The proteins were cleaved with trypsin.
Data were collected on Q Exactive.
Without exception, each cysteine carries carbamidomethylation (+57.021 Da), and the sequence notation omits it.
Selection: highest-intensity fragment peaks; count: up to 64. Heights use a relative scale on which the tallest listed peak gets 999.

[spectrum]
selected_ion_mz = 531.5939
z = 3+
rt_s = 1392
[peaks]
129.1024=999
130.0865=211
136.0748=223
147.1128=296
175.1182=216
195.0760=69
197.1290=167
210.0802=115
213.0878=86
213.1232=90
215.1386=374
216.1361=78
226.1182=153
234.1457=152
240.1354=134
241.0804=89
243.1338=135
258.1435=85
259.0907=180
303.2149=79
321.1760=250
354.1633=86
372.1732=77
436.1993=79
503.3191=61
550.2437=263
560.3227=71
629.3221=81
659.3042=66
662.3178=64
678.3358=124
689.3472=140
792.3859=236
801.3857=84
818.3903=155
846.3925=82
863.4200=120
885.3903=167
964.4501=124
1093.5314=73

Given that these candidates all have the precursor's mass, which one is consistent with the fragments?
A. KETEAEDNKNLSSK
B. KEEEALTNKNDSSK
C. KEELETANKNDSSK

Choice C, KEELETANKNDSSK. Matched b and y ions by option: 4 for A, 9 for B and 13 for C.

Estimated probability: 0.99
Annotated peaks: y1-H2O at 129.10; y1-NH3 at 130.09; y1 at 147.11; y2-H2O at 216.14; y2 at 234.15; b2-H2O at 240.14; b2 at 258.14; y3 at 321.18; int EEL-H2O at 354.16; int EEL at 372.17; y4 at 436.20; y5 at 550.24; b5 at 629.32; y6 at 678.34; y7 at 792.39; b7 at 801.39; y8-NH3 at 846.39; y8 at 863.42; y9 at 964.45; y10 at 1093.53